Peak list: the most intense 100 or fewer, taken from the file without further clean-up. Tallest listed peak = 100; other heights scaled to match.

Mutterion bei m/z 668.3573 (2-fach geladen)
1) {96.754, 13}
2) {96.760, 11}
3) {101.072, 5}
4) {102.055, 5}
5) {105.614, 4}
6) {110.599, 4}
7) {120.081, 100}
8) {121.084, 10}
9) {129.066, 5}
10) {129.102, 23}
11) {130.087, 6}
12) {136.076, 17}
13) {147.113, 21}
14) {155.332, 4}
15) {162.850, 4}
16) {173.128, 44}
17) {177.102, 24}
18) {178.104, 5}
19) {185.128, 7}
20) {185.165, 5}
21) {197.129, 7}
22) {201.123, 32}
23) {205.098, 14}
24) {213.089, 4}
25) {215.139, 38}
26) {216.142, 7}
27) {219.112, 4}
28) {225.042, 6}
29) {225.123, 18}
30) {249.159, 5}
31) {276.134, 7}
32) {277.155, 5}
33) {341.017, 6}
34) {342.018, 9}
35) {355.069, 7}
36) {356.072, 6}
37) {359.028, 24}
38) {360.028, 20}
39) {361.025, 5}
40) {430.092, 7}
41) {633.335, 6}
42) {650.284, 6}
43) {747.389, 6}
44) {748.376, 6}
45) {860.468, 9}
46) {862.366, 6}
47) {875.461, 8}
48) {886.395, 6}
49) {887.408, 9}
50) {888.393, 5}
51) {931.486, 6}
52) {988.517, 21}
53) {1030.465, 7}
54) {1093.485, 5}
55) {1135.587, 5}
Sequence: SLFGAINANAMVK
Probability correct: 99%
Elemental formula: C59H98N16O17S
Monoisotopic mass: 1334.7017 Da
Error: -1.2 ppm
Explained intensity: 54%
Cleavages seen: 7 of 12
Protein match: D-3-phosphoglycerate dehydrogenase (TRIADDRAFT_37449, B3RTC6)
Ion assignments: internal GA-CO = 101.072 | immonium F = 120.081 | immonium F isotope = 121.084 | internal GA = 129.066 | y(1)-H2O = 129.102 | y(1)-NH3 = 130.087 | y(1) = 147.113 | a(2) = 173.128 | internal FG-CO = 177.102 | internal FG-CO isotope = 178.104 | internal AI = 185.128 | b(2) = 201.123 | internal FG = 205.098 | internal FGA = 276.134 | y(6) = 633.335 | y(7) = 747.389 | y(8) = 860.468 | y(9) = 931.486 | y(10) = 988.517 | y(11) = 1135.587

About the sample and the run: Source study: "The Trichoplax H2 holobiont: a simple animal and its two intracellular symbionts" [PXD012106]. The sample was sourced from Trichoplax sp. H2. Proteolysis was carried out with trypsin. The peptide ions were fragmented by HCD; the mass spectrometer was Q Exactive.